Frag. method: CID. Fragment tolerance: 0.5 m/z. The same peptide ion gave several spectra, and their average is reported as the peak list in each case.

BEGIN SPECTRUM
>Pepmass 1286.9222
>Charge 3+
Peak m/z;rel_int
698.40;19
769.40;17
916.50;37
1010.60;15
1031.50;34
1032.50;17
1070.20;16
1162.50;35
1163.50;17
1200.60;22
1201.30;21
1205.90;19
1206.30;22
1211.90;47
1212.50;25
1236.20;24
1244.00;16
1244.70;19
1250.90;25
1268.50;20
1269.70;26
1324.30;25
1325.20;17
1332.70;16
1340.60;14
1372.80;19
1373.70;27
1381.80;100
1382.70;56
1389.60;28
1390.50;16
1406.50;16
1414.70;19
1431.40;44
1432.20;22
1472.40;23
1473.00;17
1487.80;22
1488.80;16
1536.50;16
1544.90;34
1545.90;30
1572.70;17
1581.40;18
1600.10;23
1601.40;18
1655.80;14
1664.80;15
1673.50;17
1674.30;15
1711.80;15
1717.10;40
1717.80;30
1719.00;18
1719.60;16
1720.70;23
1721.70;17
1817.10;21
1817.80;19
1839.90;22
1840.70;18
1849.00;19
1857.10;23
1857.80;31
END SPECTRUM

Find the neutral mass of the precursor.
3857.745 Da, calculated as (m/z − 1.00728) × 3.

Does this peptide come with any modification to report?
The answer is yes: carbamidomethylation on C12 and carbamidomethylation on C21.

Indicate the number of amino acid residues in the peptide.
Length: 34 residues.

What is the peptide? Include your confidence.
LISLSEQNLVDC(cam)SHDQGNQGC(cam)NGGLMDFAFQYIK, probability 0.99

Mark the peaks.
| m/z | ion |
|---|---|
| 698.40 | y5 |
| 769.40 | y6 |
| 916.50 | y7 |
| 1010.60 | y18++ |
| 1031.50 | y8 |
| 1032.50 | y8 isotope |
| 1070.20 | b19++ |
| 1162.50 | y9 |
| 1163.50 | y9 isotope |
| 1200.60 | y21++ |
| 1211.90 | y32+++ |
| 1212.50 | b11 |
| 1244.00 | y22++ |
| 1324.30 | y23++ |
| 1332.70 | y11 |
| 1381.80 | y24++ |
| 1389.60 | y12 |
| 1390.50 | y12 isotope |
| 1414.70 | b26++ |
| 1431.40 | y25++ |
| 1472.40 | b27++ |
| 1487.80 | y26++ |
| 1544.90 | y27++ |
| 1581.40 | b29++ |
| 1673.50 | y29++ |
| 1711.80 | b15 |
| 1717.10 | y30++ |
| 1720.70 | y15 |
| 1721.70 | y15 isotope |
| 1839.90 | b16 |
| 1857.10 | b33++ |